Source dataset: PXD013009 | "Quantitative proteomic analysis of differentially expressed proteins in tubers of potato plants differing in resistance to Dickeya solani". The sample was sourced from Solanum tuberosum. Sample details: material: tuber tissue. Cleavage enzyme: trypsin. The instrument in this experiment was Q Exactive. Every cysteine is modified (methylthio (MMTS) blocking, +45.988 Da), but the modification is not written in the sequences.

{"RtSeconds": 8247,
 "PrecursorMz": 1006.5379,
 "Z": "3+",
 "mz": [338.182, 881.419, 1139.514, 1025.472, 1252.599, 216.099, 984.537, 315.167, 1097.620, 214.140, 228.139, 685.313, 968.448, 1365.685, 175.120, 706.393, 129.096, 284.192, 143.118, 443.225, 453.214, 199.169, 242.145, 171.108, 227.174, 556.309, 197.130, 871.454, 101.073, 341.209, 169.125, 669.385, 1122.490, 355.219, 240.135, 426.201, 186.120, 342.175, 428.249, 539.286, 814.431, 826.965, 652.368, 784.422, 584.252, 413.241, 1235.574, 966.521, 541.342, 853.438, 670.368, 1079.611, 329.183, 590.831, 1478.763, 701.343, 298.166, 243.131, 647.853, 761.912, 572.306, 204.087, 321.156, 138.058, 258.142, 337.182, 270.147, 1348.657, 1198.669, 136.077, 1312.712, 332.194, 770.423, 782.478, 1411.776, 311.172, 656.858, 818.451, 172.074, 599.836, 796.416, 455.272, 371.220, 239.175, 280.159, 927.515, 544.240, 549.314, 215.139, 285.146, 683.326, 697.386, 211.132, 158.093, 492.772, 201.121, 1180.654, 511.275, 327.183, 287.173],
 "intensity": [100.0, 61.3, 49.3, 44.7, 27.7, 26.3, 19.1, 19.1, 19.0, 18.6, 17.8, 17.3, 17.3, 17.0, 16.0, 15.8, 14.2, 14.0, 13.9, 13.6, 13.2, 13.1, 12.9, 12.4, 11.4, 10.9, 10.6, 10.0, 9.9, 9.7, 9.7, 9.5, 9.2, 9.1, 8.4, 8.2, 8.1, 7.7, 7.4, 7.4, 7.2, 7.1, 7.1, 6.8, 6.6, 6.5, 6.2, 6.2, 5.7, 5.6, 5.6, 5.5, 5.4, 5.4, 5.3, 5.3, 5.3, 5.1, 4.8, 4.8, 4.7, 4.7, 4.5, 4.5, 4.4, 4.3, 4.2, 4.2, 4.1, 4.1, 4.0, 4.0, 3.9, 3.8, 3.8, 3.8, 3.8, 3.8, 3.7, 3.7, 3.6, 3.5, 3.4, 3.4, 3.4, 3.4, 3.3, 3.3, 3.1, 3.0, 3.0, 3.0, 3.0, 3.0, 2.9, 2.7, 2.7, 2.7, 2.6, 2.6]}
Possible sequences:
#1 GIIEKENSLITNVQILLNGSPVTMDYR, 99%
Mods: none; Chemical formula: C132H221N35O43S; Calculated monoisotopic mass: 3016.5903 Da; Precursor mass error: +0.5 ppm; Matched intensity: 67%; Bonds covered: 19 of 26; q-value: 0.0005; Neutral mass: 3016.592 Da; Residues the ladder does not order: G1-E4, K5-N7, P21-T23
Ions assigned:
136.077	imm. Y
143.118	a(2)
158.093	y(1)-17
175.120	y(1)
197.130	internal PV
215.139	internal IT
216.099	internal TN
227.174	internal II
311.172	internal ITN-18
315.167	internal NSL
321.156	y(2)-17
327.183	b(6)-17(2+)
329.183	internal ITN
338.182	y(2)
342.175	internal NVQ
413.241	b(4)
428.249	internal NSLI
443.225	internal TNVQ
453.214	y(3)
492.772	b(9)(2+)
544.240	internal PVTMD
549.314	b(10)(2+)
584.252	y(4)
590.831	b(11)-18(2+)
599.836	b(11)(2+)
647.853	b(12)-18(2+)
652.368	b(6)-18
656.858	b(12)(2+)
697.386	b(13)-18(2+)
706.393	b(13)(2+)
761.912	b(14)-17(2+)
770.423	b(14)(2+)
784.422	b(7)
818.451	b(15)-17(2+)
826.965	b(15)(2+)
871.454	b(8)
881.419	y(7)
966.521	b(9)-18
968.448	y(8)
984.537	b(9)
1025.472	y(9)
1079.611	b(10)-18
1097.620	b(10)
1122.490	y(10)-17
1139.514	y(10)
1180.654	b(11)-18
1198.669	b(11)
1235.574	y(11)-17
1252.599	y(11)
1312.712	b(12)
1348.657	y(12)-17
1365.685	y(12)
1411.776	b(13)
1478.763	y(13)